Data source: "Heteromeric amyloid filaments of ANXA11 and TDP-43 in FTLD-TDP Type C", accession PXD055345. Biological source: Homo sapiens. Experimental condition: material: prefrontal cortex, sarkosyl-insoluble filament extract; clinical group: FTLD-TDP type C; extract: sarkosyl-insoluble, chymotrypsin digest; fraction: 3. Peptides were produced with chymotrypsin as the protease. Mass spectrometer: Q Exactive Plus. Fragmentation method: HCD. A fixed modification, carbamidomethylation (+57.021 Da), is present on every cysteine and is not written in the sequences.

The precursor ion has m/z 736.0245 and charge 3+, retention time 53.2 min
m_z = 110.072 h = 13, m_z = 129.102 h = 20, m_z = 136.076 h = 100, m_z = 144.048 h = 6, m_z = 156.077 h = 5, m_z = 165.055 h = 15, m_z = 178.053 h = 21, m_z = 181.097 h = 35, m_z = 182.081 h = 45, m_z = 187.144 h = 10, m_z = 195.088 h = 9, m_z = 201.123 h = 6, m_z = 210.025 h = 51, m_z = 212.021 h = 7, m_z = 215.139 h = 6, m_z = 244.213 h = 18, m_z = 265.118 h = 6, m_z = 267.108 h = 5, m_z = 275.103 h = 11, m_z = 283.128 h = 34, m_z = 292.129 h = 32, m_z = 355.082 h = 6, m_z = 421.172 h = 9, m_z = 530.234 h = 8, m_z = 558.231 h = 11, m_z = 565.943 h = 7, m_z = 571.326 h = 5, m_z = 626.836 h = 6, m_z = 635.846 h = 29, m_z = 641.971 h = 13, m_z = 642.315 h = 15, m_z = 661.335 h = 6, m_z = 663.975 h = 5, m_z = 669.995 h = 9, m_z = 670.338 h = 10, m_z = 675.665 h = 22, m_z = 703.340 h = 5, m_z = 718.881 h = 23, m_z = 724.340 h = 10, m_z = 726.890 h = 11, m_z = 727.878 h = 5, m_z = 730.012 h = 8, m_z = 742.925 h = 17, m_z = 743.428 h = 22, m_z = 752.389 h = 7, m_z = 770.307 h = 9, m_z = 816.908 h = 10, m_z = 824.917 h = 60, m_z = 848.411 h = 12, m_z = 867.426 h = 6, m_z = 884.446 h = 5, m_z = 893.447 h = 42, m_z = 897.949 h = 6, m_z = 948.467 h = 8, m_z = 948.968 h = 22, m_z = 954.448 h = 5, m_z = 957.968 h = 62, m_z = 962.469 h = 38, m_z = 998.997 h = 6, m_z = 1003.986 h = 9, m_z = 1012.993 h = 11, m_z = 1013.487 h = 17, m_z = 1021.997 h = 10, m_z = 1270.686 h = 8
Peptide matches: {"YQEHPDLARRTAQEVETY": "secure"}
Matched intensity: 57%
Species: Homo sapiens
Observed mass: 2205.052 Da
Stretches of unproven order: P5-D6, L7-E14
Fragment assignments: 110.072 is immonium H, 136.076 is immonium Y, 182.081 is y(1), 265.118 is y(2)-18, 267.108 is int EH, 275.103 is b(2)-17, 283.128 is y(2), 292.129 is b(2), 421.172 is b(3), 530.234 is a(4), 558.231 is b(4), 718.881 is y(12)^2, 730.012 is precursor-18^3, 770.307 is b(6), 824.917 is y(14)^2, 848.411 is b(14)^2, 884.446 is y(15)-18^2, 893.447 is y(15)^2, 897.949 is b(15)^2, 948.968 is y(16)-18^2, 957.968 is y(16)^2, 962.469 is b(16)^2, 1003.986 is b(17)-18^2, 1012.993 is b(17)^2, 1013.487 is y(17)-17^2, 1021.997 is y(17)^2